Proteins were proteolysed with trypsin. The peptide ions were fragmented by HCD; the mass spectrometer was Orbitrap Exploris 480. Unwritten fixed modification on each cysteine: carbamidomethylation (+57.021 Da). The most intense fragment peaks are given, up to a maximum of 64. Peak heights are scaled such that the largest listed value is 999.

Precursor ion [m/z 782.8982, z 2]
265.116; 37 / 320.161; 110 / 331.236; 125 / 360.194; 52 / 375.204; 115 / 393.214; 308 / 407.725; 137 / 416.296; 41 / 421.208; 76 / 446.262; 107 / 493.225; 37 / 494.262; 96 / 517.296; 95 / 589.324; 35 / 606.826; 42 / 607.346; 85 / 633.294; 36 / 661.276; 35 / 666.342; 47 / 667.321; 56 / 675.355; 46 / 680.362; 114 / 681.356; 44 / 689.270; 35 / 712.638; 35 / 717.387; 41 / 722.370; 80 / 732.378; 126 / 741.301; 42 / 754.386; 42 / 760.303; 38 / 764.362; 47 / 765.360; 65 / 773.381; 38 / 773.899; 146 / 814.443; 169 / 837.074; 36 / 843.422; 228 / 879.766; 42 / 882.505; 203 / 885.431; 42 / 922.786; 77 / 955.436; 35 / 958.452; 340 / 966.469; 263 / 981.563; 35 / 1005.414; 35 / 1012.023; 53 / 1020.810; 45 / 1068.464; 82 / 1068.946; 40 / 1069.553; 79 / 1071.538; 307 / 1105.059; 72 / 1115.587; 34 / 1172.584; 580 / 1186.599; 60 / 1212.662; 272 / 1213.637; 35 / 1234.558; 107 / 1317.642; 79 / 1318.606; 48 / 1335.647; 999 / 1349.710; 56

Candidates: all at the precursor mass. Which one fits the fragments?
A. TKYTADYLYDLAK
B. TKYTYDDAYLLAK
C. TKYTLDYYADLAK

Selected: C, TKYTLDYYADLAK. Number of matched b and y ions: 9 for A, 8 for B and 16 for C.

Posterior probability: 99%
Peak identities: 331.236 -> y3 +LAK; 446.262 -> y4 +D; 517.296 -> y5 +A; 680.362 -> y6 +Y; 843.422 -> y7 +Y; 958.452 -> y8 +D; 1071.538 -> y9 +L; 1172.584 -> y10 +T; 1335.647 -> y11 +Y; 732.378 -> y12++ +K; 393.214 -> b3 +TKY; 494.262 -> b4 +T; 607.346 -> b5 +L; 722.370 -> b6 +D; 885.431 -> b7 +Y; 1234.558 -> b10 +YAD; 1317.642 -> y11-H2O; 1318.606 -> y11-NH3; 375.204 -> b3-H2O; 773.899 -> parent-H2O++; 265.116 -> int. YT
Likely co-fragmented peptide: AYMEGAHYANGEFIQVHPTSIPGEDKLR (4+), giving 416.296 -> y3; 717.387 -> y6; 814.443 -> y7; 1212.662 -> y11; 1349.710 -> y12